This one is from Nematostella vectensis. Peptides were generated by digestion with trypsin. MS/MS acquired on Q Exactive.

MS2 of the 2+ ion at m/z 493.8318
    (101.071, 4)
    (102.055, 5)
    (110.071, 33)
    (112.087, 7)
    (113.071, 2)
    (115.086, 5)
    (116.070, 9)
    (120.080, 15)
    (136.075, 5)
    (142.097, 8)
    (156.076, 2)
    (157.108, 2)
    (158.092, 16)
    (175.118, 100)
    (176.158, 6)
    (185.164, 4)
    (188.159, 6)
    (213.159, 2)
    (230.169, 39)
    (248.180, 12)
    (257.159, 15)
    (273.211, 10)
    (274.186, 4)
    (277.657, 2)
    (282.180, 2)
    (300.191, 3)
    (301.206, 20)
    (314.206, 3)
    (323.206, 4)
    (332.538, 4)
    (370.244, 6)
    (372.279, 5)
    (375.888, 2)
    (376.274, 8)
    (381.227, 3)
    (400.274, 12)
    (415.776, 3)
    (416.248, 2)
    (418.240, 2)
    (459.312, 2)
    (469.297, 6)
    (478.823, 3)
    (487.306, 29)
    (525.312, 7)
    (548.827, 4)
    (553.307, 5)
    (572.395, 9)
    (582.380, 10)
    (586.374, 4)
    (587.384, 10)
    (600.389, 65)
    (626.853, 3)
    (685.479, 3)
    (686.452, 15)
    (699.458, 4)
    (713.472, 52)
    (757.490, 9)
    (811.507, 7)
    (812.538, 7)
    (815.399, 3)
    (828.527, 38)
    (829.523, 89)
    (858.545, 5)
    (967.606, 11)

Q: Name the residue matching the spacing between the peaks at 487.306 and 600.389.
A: It works out to 113.083, which fits leucine or isoleucine (L/I) (residue mass 113.084).

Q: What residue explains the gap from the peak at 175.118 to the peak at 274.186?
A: Observed 99.068, residue mass 99.068, matched to valine (V).

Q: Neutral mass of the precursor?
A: Taking the proton mass 1.00728 off the m/z and then multiplying by 2 gives 985.649 Da.

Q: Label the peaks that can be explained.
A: Imm-R-NH3 112.087, y1-H2O 157.108, y1-NH3 158.092, y1 175.118, LV-CO internal 185.164, LV internal 213.159, intact tag 230.169, y2-NH3 257.159, a1 273.211, y2 274.186, VSL-H2O internal 282.180, VSL internal 300.191, b1 301.206, SLL internal 314.206, y3-NH3 370.244, a2 372.279, b2 400.274, a3 459.312, b3-H2O 469.297, b3 487.306, a4 572.395, b4-H2O 582.380, y5 587.384, b4 600.389, a5 685.479, y6 686.452, b5 713.472, b6 812.538

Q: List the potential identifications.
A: [TMT6plex]-AVSLLVR
P(correct): 99%